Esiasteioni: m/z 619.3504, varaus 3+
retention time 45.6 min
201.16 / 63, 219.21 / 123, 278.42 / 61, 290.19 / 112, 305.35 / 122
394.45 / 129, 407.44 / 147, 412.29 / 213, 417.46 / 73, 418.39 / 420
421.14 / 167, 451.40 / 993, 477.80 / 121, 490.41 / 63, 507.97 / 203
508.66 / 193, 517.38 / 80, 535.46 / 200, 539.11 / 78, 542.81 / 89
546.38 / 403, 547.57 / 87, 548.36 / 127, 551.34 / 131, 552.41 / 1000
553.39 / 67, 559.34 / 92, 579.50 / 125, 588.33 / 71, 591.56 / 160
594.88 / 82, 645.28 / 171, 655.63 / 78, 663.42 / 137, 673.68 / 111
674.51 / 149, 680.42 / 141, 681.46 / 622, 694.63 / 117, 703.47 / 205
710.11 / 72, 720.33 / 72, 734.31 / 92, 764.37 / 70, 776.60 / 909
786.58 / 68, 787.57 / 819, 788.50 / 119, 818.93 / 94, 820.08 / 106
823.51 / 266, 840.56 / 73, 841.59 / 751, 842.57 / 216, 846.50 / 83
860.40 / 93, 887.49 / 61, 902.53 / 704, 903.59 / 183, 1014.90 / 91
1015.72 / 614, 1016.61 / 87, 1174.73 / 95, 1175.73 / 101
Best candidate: (+304.21)-LQAGIDLC(+57.02)ETK(+304.21), 0.99
PTMs: an iTRAQ 8-plex tag on the N-terminus, carbamidomethylation on C8 and an iTRAQ 8-plex tag on K11
Mass error: -2.2 ppm
Matched intensity: 66%
Bond coverage: 9 of 10
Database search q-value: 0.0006
Residues whose order the peaks leave open: A3-G4
Peak labels: 451.40 -> y1, 552.41 -> y2, 681.46 -> y3, 841.59 -> y4, 477.80 -> y5 2+, 418.39 -> b1, 546.38 -> b2, 674.51 -> b4, 787.57 -> b5, 394.45 -> b5 2+, 902.53 -> b6, 1015.72 -> b7, 508.66 -> b7 2+, 1175.73 -> b8, 588.33 -> b8 2+, 703.47 -> b10 2+, 663.42 -> y3-H2O, 823.51 -> y4-H2O, 579.50 -> b8-H2O 2+, 694.63 -> b10-H2O 2+, 535.46 -> y6 2+ or y2-NH3, 547.57 -> b2 M+1, 553.39 -> y2 M+1, 788.50 -> b5 M+1, 842.57 -> y4 M+1, 903.59 -> b6 M+1, 1016.61 -> b7 M+1

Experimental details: In terms of species, the sample is from Rattus rattus. Sample details: material: INS-1E insulinoma cells; strain: INS-1E. Digestion enzyme: trypsin. Recorded with CID fragmentation (instrument: LTQ Orbitrap Velos). Fragment m/z values are accurate only to about 0.5.